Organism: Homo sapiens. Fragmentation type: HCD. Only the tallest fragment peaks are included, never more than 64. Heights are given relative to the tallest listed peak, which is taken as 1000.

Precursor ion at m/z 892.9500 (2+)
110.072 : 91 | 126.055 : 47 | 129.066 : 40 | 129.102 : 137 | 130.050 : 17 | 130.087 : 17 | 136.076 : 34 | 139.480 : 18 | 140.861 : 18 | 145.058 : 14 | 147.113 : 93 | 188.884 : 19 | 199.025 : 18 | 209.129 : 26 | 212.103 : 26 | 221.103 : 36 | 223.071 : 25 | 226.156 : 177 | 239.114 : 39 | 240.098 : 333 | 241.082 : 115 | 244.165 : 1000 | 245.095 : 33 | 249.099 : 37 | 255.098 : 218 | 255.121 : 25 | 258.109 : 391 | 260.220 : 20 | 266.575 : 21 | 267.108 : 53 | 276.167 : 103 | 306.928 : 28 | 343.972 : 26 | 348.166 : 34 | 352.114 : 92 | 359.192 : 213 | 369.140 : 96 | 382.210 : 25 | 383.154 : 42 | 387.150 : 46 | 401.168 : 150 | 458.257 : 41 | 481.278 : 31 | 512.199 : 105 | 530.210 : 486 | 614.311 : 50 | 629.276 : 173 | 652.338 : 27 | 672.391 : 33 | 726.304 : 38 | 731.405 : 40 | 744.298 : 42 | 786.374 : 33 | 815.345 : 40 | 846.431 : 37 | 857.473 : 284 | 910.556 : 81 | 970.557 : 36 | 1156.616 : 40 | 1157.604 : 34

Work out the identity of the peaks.
y1 147.113; y2 244.165; y3 359.192; y4 458.257; y6 672.391; y8 857.473; y9 970.557; y11 1156.616; b3 401.168; b4 530.210; b5 629.276; b6 744.298; b7 815.345; y1-18 129.102; y1-17 130.087; y2-18 226.156; b2-18 255.098; b3-18 383.154; b4-18 512.199; b6-18 726.304; EQ-18 internal 240.098; EQ internal 258.109; EQE-18 internal 369.140; EQE internal 387.150

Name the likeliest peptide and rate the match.
(ac)-TEQEVDAIGQTLVDPK
Estimated confidence: 99%
Alternative assignments: nothing close